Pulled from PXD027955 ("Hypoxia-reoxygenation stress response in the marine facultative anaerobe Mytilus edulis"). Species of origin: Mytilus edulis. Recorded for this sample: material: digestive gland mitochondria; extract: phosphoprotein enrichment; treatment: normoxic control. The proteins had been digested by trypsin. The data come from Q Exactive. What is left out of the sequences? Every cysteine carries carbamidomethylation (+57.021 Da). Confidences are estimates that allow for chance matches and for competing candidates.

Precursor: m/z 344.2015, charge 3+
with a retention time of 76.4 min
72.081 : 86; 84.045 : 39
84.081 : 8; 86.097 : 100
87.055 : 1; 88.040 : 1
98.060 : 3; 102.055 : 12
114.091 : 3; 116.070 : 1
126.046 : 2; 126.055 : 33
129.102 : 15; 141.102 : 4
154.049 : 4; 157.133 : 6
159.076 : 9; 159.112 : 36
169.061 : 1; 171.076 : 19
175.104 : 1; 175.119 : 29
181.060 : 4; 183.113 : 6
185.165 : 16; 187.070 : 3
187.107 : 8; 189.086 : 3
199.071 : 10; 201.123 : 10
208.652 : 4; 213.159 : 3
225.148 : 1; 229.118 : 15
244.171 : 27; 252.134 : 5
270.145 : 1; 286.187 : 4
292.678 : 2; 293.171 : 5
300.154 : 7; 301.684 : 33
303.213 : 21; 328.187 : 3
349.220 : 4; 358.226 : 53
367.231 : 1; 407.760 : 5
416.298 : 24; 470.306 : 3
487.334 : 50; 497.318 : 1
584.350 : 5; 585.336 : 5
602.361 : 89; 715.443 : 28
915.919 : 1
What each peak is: 175.12: y1 +R, 303.21: y2 +K, 416.30: y3 +L, 208.65: y3^2, 487.33: y4 +A, 244.17: y4^2, 602.36: y5 +D, 301.68: y5^2, 715.44: y6 +L, 358.23: y6^2, 407.76: y7^2 +V, 286.19: y2-NH3, 470.31: y4-NH3, 584.35: y5-H2O, 585.34: y5-NH3, 292.68: y5-H2O^2, 293.17: y5-NH3^2, 349.22: y6-H2O^2, 199.07: b2-H2O, 102.06: a1, 189.09: a2, 159.08: internal DA-CO, 159.11: internal SV-CO, 185.17: internal VL-CO, 187.07: internal DA, 187.11: internal SV, 201.12: internal LD-CO, 213.16: internal VL, 229.12: internal LD, 300.15: internal LDA, 328.19: internal VLD, 72.08: Imm-V, 84.05: Imm-E-H2O, 84.08: Imm-K-NH3, 86.10: Imm-L/I, 88.04: Imm-D
Putative peptide: ESVLDALKR
Confidence in the match: 99%
Mods: none
Calculated monoisotopic mass: 1029.5819 Da
Explained intensity: 87%
Protein: Adenosylhomocysteinase (MEDL_33591, A0A8S3SIQ8)
Protein's organism: Mytilus edulis
Neutral mass: 1029.583 Da
Order not fixed by the main ion series: E1-S2